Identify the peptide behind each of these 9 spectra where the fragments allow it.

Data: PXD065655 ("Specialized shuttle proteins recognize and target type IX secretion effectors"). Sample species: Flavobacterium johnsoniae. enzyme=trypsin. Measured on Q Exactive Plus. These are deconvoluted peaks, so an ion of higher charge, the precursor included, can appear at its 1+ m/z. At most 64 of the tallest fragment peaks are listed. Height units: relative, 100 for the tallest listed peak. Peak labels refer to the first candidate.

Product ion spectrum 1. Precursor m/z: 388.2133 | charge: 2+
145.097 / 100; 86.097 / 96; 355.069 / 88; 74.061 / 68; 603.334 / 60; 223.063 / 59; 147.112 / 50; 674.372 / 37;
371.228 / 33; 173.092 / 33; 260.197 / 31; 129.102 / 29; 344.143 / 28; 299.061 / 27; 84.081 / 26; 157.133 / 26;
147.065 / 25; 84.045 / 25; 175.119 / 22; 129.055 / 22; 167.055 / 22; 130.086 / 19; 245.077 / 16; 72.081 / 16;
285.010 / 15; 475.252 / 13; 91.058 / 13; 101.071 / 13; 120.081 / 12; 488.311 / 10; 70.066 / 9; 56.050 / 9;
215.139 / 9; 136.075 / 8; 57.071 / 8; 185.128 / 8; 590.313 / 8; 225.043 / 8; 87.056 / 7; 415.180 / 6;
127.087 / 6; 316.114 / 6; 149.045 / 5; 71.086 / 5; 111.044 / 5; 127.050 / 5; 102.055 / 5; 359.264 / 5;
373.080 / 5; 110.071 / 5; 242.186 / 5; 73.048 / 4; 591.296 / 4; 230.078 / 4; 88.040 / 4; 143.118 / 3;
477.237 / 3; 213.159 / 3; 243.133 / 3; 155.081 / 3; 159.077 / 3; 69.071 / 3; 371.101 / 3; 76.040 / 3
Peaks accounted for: 72.081 is imm(V), 74.061 is a1, 84.045 is imm(E-H2O), 84.081 is imm(K-NH3), 86.097 is imm(L/I), 88.040 is imm(D), 102.055 is imm(E), 129.102 is y1-H2O, 130.086 is y1-NH3, 145.097 is a2, 147.112 is y1, 155.081 is b2-H2O, 173.092 is b2, 213.159 is internal VL, 242.186 is y2-H2O, 245.077 is internal DE, 260.197 is y2, 316.114 is internal ADE, 344.143 is internal DEV, 359.264 is y3, 415.180 is internal ADEV, 488.311 is y4, 603.334 is y5, 674.372 is y6
Possible peptides:
  TADEVLK (confidence 99%)
Elemental formula: C33H58N8O13; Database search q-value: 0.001; Order not shown by the fragments: none

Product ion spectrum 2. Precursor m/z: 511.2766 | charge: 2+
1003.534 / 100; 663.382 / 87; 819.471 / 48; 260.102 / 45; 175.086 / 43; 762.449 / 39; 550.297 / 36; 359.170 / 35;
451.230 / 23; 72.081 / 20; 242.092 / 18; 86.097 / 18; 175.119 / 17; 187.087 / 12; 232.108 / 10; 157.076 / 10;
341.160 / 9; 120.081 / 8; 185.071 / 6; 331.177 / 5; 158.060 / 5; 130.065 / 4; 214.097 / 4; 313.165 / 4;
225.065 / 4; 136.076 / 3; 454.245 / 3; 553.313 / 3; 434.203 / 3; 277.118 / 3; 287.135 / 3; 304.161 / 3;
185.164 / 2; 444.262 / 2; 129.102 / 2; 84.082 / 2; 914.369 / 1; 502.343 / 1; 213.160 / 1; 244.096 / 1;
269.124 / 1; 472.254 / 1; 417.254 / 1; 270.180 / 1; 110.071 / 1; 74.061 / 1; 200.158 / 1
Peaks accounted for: 72.081 is imm(V), 86.097 is imm(L/I), 120.081 is imm(F), 175.086 is a1, 175.119 is y1, 185.164 is internal VL-CO, 213.160 is internal VL, 232.108 is a2, 242.092 is b2-H2O, 260.102 is b2, 270.180 is internal GVL, 277.118 is internal FE, 287.135 is y2-NH3, 304.161 is y2, 331.177 is a3, 341.160 is b3-H2O, 359.170 is b3, 434.203 is y3-NH3, 444.262 is a4, 451.230 is y3, 454.245 is b4-H2O, 472.254 is b4, 550.297 is y4, 553.313 is b5-H2O, 663.382 is y5, 762.449 is y6, 819.471 is y7
Possible peptides:
  W(ox)GVLVFER (confidence 90%)
Elemental formula: C49H72N12O12; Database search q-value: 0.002; Order not shown by the fragments: none

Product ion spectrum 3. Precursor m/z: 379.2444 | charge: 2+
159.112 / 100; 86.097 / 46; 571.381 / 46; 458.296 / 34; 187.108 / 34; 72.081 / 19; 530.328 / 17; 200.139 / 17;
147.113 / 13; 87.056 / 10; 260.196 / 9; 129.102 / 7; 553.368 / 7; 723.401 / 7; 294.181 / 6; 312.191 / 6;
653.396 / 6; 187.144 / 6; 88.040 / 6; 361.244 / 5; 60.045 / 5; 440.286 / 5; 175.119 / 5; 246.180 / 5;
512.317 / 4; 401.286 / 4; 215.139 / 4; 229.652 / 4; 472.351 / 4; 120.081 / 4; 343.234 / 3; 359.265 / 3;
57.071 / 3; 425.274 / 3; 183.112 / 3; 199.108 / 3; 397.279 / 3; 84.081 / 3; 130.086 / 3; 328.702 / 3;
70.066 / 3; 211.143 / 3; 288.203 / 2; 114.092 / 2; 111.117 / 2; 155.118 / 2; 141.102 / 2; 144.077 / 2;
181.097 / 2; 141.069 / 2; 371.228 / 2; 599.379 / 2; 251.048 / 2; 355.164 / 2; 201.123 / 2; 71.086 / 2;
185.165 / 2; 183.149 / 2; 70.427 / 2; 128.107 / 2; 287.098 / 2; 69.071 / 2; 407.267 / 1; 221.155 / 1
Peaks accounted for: 60.045 is a1, 70.066 is imm(P), 72.081 is imm(V), 84.081 is imm(K-NH3), 86.097 is imm(L/I), 129.102 is y1-H2O, 130.086 is y1-NH3, 147.113 is y1, 159.112 is a2, 181.097 is internal PT-H2O, 183.149 is internal LP-CO, 187.108 is b2, 187.144 is internal TI-CO, 199.108 is internal PT, 211.143 is internal LP, 215.139 is internal TI, 229.652 is y4++, 260.196 is y2, 294.181 is internal LPT-H2O, 312.191 is internal LPT, 343.234 is y3-H2O, 361.244 is y3, 425.274 is internal LPTI, 440.286 is y4-H2O, 458.296 is y4, 553.368 is y5-H2O, 571.381 is y5
Possible peptides:
  SVLPTIK (confidence 98%)
Elemental formula: C35H64N8O10; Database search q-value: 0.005; Order not shown by the fragments: S1-V2

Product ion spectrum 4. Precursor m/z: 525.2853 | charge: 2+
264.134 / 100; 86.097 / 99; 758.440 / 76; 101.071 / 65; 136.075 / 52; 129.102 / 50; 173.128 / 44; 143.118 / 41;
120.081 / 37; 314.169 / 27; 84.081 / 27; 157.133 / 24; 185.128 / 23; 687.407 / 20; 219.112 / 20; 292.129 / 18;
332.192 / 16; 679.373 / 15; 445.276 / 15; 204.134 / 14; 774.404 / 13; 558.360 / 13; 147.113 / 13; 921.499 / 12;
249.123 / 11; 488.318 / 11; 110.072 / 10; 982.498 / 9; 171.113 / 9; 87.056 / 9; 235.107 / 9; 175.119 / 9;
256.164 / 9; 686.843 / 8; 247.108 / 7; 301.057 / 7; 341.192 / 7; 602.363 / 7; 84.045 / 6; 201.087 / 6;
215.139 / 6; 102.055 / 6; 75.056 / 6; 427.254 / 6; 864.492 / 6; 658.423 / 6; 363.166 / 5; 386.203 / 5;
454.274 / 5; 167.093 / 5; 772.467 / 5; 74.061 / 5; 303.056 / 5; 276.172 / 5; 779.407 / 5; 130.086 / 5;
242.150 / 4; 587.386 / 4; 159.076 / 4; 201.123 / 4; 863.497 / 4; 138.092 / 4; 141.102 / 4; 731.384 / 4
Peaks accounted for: 84.045 is imm(E-H2O), 84.081 is imm(K-NH3), 86.097 is imm(L/I), 101.071 is a1, 102.055 is imm(E), 129.102 is y1-H2O, 130.086 is y1-NH3, 136.075 is imm(Y), 147.113 is y1, 201.087 is internal AE, 204.134 is y2, 235.107 is internal YA, 242.150 is internal LQ, 264.134 is a2, 292.129 is b2, 314.169 is internal AEL, 332.192 is y3, 363.166 is b3, 427.254 is internal AELL, 445.276 is y4, 558.360 is y5, 687.407 is y6, 758.440 is y7, 921.499 is y8
Possible peptides:
  (cam)-AYAELLQGK (confidence 80%)
  other (confidence 20%)

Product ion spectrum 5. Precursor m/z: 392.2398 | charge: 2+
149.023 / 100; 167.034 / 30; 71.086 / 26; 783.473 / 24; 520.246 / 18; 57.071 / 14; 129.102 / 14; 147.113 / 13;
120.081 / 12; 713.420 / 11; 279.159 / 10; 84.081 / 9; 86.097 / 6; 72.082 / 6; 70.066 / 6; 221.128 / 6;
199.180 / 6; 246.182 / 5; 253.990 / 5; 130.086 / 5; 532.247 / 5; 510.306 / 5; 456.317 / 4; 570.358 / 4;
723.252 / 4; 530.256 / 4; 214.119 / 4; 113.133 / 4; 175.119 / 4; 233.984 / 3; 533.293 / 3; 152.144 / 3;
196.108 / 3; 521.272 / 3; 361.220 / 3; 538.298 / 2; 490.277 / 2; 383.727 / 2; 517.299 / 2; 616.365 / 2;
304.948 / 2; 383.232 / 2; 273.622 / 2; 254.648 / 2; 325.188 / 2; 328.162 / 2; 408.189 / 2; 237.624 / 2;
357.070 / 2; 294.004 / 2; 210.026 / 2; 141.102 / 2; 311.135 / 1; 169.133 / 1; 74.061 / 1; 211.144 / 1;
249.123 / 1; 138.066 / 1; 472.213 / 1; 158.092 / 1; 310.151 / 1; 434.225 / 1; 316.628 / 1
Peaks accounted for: 70.066 is imm(P), 72.082 is imm(V), 84.081 is imm(K-NH3), 86.097 is imm(L/I), 129.102 is y1-H2O, 130.086 is y1-NH3, 147.113 is y1, 196.108 is b2-H2O, 214.119 is b2, 246.182 is y2, 310.151 is b3-H2O, 311.135 is b3-NH3, 328.162 is b3, 383.232 is prec-H2O++, 383.727 is prec-NH3++, 408.189 is b4-NH3, 456.317 is y4, 510.306 is a5, 521.272 is b5-NH3, 538.298 is b5, 570.358 is y5, 783.473 is prec
Possible peptides:
  (fo)-GKNPIVK (confidence 45%)
  other (confidence 55%)

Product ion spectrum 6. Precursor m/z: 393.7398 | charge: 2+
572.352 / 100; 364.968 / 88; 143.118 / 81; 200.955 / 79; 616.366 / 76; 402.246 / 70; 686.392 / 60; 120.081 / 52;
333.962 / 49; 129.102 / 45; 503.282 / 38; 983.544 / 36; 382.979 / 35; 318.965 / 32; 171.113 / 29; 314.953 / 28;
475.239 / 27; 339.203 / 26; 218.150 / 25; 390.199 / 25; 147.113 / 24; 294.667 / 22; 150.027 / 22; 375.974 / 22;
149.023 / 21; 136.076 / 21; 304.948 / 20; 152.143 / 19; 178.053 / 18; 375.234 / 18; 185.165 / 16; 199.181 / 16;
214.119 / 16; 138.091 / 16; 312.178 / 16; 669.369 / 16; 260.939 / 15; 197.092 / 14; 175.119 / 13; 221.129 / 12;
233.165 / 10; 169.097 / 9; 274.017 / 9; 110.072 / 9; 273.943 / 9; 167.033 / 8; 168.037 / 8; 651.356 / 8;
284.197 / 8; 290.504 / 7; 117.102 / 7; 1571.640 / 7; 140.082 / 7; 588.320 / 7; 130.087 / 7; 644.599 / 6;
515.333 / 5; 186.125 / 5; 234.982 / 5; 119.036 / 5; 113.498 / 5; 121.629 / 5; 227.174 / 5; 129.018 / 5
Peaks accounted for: 175.119 is y1, 186.125 is a2, 197.092 is b2-NH3, 214.119 is b2, 402.246 is y3, 515.333 is y4, 572.352 is y5, 669.369 is y6-NH3, 686.392 is y6
Possible peptides:
  VNGILNR selected as M+1 (confidence 90%)
Elemental formula: C33H60N12O10; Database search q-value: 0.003; Order not shown by the fragments: L5-N6
Probably co-isolated: AVIIGDAK (2+, m/z 393.74): 147.113 is y1, 171.113 is b2, 218.150 is y2, 284.197 is b3, 390.199 is y4, 503.282 is y5, 616.366 is y6

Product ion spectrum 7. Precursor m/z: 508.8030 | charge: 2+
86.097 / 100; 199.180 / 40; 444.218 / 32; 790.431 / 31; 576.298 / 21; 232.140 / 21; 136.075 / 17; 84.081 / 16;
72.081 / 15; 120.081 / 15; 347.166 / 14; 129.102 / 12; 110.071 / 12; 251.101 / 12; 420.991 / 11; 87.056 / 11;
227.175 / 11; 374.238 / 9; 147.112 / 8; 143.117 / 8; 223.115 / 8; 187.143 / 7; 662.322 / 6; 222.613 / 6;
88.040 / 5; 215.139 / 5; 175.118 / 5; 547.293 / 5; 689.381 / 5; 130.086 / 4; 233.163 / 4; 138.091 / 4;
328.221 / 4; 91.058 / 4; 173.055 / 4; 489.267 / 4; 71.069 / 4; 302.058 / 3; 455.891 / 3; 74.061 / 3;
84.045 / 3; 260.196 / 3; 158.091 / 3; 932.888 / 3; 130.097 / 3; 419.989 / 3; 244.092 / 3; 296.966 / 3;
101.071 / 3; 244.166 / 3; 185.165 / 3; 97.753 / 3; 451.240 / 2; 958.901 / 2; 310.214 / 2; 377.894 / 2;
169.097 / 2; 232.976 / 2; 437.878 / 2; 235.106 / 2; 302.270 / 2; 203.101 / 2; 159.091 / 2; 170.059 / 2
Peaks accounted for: 74.061 is imm(T), 84.081 is imm(K-NH3), 86.097 is imm(L/I), 87.056 is imm(N), 129.102 is y1-H2O, 130.086 is y1-NH3, 147.112 is y1, 187.143 is internal IT-CO, 199.180 is a2, 215.139 is internal IT, 227.175 is b2, 260.196 is y2, 310.214 is b3-H2O, 328.221 is b3, 374.238 is y3, 489.267 is y4, 576.298 is y5, 689.381 is y6, 790.431 is y7
Possible peptides:
  IITISN(deam)NLK (confidence 98%)
Elemental formula: C45H81N11O15; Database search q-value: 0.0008; Order not shown by the fragments: none

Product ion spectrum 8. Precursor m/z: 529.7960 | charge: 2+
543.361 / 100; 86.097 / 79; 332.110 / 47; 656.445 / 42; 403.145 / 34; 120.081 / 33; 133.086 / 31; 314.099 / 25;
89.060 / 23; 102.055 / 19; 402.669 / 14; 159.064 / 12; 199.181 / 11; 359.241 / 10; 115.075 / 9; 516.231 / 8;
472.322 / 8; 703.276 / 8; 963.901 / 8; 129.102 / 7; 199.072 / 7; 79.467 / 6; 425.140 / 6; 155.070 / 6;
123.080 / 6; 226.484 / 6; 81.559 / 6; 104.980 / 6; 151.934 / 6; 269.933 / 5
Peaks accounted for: 86.097 is imm(L/I), 102.055 is a1, 199.072 is b2-H2O, 314.099 is b3-H2O, 332.110 is b3, 359.241 is y3, 403.145 is b4, 472.322 is y4, 516.231 is b5, 543.361 is y5, 656.445 is y6
Possible peptides:
  (fo)-TSDAIALALR (confidence 85%)
  other (confidence 15%)
Elemental formula: C45H79N13O16; Order not shown by the fragments: T1-D3, A8-R10

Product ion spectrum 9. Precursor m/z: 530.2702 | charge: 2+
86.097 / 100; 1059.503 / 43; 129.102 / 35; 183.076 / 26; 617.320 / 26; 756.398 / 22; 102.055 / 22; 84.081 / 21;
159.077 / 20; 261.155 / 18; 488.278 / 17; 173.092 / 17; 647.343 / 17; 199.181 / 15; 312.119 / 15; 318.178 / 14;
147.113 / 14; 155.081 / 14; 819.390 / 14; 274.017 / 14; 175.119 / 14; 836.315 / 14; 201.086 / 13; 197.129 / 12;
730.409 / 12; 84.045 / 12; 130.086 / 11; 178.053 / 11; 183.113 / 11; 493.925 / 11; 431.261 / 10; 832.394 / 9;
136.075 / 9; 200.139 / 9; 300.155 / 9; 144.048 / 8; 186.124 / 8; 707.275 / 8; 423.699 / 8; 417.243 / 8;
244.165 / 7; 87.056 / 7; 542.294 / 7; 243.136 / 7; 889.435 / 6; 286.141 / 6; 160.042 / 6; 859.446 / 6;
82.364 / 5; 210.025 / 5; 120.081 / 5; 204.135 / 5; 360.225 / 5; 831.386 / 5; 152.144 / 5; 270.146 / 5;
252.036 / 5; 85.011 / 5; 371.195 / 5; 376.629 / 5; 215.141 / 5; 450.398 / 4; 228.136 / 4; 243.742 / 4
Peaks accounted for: 84.045 is imm(E-H2O), 84.081 is imm(K-NH3), 86.097 is imm(L/I), 87.056 is imm(N), 102.055 is a1, 129.102 is y1-H2O, 130.086 is y1-NH3, 147.113 is y1, 173.092 is a2, 183.076 is b2-H2O, 201.086 is b2, 261.155 is y2, 312.119 is b3-H2O, 360.225 is y3, 371.195 is internal LE(cam)A, 431.261 is y4, 617.320 is y5, 730.409 is y6, 859.446 is y7
Possible peptides:
  EAELE(cam)AVNK (confidence 70%)
  other (confidence 30%)